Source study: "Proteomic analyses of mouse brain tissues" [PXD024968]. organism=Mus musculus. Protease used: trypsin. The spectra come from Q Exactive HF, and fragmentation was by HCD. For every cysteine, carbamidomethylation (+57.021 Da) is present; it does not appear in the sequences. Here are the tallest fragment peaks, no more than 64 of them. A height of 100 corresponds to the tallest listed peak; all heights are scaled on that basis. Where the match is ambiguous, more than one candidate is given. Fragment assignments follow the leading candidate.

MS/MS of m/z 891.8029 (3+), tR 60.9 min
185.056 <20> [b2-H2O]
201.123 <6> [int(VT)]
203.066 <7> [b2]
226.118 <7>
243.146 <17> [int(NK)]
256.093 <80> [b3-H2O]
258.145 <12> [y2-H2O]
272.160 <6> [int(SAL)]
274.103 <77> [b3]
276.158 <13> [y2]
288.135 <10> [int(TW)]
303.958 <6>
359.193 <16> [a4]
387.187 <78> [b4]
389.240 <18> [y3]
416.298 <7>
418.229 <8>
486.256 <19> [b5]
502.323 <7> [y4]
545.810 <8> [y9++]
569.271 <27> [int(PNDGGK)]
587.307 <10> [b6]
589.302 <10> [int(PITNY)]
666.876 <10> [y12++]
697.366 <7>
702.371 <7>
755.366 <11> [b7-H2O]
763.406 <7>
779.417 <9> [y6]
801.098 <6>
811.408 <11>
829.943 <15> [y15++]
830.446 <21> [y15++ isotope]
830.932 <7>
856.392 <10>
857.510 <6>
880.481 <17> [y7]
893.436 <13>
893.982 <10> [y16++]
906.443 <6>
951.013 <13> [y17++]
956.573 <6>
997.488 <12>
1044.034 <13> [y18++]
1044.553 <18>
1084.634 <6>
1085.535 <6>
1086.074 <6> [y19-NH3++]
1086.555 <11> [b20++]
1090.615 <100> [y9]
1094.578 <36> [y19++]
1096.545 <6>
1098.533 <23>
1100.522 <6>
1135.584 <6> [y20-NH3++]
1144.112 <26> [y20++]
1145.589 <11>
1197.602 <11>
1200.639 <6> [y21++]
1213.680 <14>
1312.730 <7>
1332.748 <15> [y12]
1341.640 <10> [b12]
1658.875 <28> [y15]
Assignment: DSALVTWNKPNDGGKPITNYILEK - very strong, 99%
Calculated mass: 2672.3810 Da
Mass error: +2.2 ppm
Share of listed intensity explained: 78%
Bond coverage: 15 of 23
Source protein: Titin (Ttn, A2ASS6)
Residues: 18815-18838
Protein's organism: Mus musculus
Measured neutral mass: 2672.387 Da
Order taken from the database: D1-S2, P10-D12, G13-K15, P16-I17, N19-Y20, E23-K24